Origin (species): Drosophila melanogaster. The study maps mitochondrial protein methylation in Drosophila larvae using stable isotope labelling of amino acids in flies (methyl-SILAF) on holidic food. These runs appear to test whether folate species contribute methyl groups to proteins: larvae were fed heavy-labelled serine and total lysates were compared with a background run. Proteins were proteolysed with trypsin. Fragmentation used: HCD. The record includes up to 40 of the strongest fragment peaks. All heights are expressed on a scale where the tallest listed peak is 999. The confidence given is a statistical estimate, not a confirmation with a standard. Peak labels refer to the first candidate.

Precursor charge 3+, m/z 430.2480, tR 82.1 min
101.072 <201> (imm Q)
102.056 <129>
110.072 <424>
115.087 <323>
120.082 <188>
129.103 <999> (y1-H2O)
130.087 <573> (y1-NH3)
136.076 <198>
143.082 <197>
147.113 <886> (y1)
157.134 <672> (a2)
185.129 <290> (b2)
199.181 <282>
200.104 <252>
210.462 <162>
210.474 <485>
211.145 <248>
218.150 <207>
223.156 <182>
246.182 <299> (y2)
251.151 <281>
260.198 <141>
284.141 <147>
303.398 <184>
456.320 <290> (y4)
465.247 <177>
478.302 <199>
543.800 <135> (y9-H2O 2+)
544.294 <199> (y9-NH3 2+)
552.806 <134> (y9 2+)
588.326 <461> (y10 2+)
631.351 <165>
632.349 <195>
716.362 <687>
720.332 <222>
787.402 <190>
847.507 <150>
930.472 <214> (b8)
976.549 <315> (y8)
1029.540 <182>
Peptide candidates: {"LAQEQIQPLVK with a sodium ion in place of a proton (+21.982 Da) (unlocalised)": "fairly high"}
Precursor neutral mass: 1287.722 Da